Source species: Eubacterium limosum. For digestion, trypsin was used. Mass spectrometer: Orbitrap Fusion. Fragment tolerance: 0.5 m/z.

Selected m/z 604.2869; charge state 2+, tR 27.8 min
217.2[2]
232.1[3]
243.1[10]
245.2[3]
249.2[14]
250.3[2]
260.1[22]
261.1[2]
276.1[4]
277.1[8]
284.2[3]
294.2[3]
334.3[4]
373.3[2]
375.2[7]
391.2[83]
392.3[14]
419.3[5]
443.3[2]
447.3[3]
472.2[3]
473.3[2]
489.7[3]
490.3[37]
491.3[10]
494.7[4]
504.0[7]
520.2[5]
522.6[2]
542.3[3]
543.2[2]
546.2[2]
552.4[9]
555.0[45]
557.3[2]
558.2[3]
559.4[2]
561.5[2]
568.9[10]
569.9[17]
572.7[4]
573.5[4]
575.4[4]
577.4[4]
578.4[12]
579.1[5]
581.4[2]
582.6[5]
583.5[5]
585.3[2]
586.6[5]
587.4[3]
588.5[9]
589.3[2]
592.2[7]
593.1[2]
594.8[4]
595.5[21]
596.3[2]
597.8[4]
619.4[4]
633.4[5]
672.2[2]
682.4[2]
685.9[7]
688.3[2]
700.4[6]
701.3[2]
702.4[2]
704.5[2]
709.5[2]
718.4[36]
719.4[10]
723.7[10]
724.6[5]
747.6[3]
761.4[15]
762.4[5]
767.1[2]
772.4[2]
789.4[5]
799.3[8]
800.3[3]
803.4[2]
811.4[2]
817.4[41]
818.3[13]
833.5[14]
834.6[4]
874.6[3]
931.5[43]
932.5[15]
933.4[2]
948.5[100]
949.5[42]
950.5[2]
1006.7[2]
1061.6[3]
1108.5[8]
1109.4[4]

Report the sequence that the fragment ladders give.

The precursor at m/z 604.2869 with charge 2+ has a neutral mass of 1206.559 Da.

Take water plus a proton (19.018) as the start and read the y series from the C-terminus:
y2 294.2: +275.2 = a mass that would fit C(+57.02) + D, or F + K/Q, or K/Q + M(+15.99)
y3 391.2: +97.0 = P
y4 490.3: +99.1 = V
y6 718.4: +228.1 = a mass that would fit D + L/I, or E + V, or M + P, or N + N
y7 833.5: +115.1 = D
y8 948.5: +115.0 = D
y9 1108.5: +160.0 = C(+57.02)
From the final y ion to the whole peptide (MH+): 99.1 = V

b-ion series, N-terminus onward, starting at 1.007 (a proton):
b2 260.1: +259.1 = a mass that would fit C(+57.02) + V, or K/Q + M
b3 375.2: +115.1 = D
b(n) 817.4: +442.2 = a gap, not read here
b(n) 1061.6: +244.2 = a mass that would fit D + E, or F + P, or L/I + M, or M(+15.99) + P
End of the b ladder to MH+ - H2O: 128.0 = K/Q

Joining the ladders at b 1061.6 and y 294.2: 147.2 = F

Combined: VC(cam)DD[228.1]VPF(K/Q). These steps give only the mass of each gap.

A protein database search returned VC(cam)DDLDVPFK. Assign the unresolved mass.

228.1 = LD (calculated 228.111)
The whole peptide comes to 1206.559 Da, against 1206.559 measured.

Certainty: secure, 99%
Explained peaks:
y_2+: 294.2
y_3+: 391.2
y_4+: 490.3
y_6+: 718.4
y_7+: 833.5
y_8+: 948.5
y_9+: 1108.5
y_9++: 555.0
b_2+: 260.1
b_3+: 375.2
b_7+: 817.4
b_9+: 1061.6
y_2-NH3+: 277.1
y_3-H2O+: 373.3
b_2-NH3+: 243.1
b_4-H2O+: 472.2
b_7-H2O+: 799.3
a_2+: 232.1
a_7+: 789.4
p-H2O++: 595.5
y_3+ 13C: 392.3
y_4+ 13C: 491.3
y_6+ 13C: 719.4
b_7-H2O+ 13C: 800.3
b_7+ 13C: 818.3
y_7+ 13C: 834.6
y_8+ 13C: 949.5
y_9+ 13C: 1109.4